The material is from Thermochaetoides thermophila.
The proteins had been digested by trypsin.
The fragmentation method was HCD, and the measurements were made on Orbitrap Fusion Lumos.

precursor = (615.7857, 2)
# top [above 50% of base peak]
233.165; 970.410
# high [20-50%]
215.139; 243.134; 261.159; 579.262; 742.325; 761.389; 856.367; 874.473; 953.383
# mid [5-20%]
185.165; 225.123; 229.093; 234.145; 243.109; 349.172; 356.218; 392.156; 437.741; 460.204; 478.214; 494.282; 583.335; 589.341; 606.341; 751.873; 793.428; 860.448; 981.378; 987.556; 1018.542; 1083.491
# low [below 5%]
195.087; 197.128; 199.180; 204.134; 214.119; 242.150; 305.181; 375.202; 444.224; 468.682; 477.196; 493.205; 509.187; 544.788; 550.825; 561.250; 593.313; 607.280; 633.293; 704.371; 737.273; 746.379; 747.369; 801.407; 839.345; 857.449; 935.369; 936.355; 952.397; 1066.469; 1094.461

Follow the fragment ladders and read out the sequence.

Precursor m/z 615.7857, charge 2+, neutral mass 1229.557 Da.

y series, read from the C-terminus, beginning at water plus a proton (19.018):
y2 234.145: +215.127 = a gap that could be K + S
y3 349.172: +115.027 = D
y4 478.214: +129.042 = E
y5 579.262: +101.048 = T
y6 742.325: +163.063 = Y
y7 856.367: +114.042 = N
y8 970.410: +114.043 = N
y9 1083.491: +113.081 = L/I
How far from the last y ion to MH+? 147.07 = F

b ladder from the N-terminus, baseline proton = 1.007:
b2 261.159: +260.152 = a gap that could be F + L/I
b3 375.202: +114.043 = N

That gives FLNNYTED[215.127 Da]; these steps do not settle the rest. Read L as L or I.

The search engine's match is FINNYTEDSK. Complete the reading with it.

SK accounts for the 215.127 gap (calc. 215.127).
The whole peptide comes to 1229.556 Da, against 1229.557 measured.

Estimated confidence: 99%
Annotation: 234.145 y(2), 349.172 y(3), 478.214 y(4), 579.262 y(5), 742.325 y(6), 856.367 y(7), 970.410 y(8), 1083.491 y(9), 261.159 b(2), 375.202 b(3), 460.204 y(4)-H2O, 561.250 y(5)-H2O, 839.345 y(7)-NH3, 952.397 y(8)-H2O, 953.383 y(8)-NH3, 477.196 y(8)-NH3²⁺, 1066.469 y(9)-NH3, 233.165 a(2), 229.093 NN internal, 392.156 NNY internal, 493.205 NNYT internal, 509.187 YTED internal